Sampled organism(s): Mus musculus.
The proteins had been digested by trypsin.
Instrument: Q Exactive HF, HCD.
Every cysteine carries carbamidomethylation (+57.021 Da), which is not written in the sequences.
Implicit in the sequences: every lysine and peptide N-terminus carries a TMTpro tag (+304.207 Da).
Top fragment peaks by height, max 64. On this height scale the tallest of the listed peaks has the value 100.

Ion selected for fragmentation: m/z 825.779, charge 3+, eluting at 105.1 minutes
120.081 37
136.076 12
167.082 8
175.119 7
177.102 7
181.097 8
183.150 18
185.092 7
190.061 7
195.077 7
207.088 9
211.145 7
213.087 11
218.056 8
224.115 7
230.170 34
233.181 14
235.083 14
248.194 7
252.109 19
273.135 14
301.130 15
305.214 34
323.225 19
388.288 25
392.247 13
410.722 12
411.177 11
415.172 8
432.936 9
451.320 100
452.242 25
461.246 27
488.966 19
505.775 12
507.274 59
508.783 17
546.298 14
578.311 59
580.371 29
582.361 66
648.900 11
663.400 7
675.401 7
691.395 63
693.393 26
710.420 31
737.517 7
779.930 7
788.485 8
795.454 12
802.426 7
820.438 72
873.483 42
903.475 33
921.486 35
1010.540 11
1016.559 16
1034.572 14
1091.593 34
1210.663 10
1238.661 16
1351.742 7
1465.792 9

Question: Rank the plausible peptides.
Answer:
1) SDALETLGFLNHYQMK 99%

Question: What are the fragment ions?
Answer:
mz,ion
451.320,y_1
582.361,y_2
710.420,y_3
873.483,y_4
1010.540,y_5
505.775,y_5^2
392.247,b_1
507.274,b_2
578.311,b_3
691.395,b_4
820.438,b_5
921.486,b_6
1034.572,b_7
1091.593,b_8
1238.661,b_9
1351.742,b_10
1465.792,b_11
693.393,y_3-NH3
802.426,b_5-H2O
903.475,b_6-H2O
1016.559,b_7-H2O
663.400,a_4
1210.663,a_9
224.115,int(NH-CO)
252.109,int(NH)
273.135,int(HY-CO)
301.130,int(HY)
415.172,int(NHY)
120.081,immonium F
136.076,immonium Y
305.214,whole tag

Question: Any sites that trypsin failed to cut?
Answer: No.

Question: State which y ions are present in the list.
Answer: y1, y2, y3, y4 and y5.

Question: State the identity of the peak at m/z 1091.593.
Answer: It is b_8 at m/z 1091.593: the first 8 residues (SDALETLG), charge 1+.

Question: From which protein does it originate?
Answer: Heterogeneous nuclear ribonucleoprotein L (Hnrnpl, Q8R081), residues 550 to 565.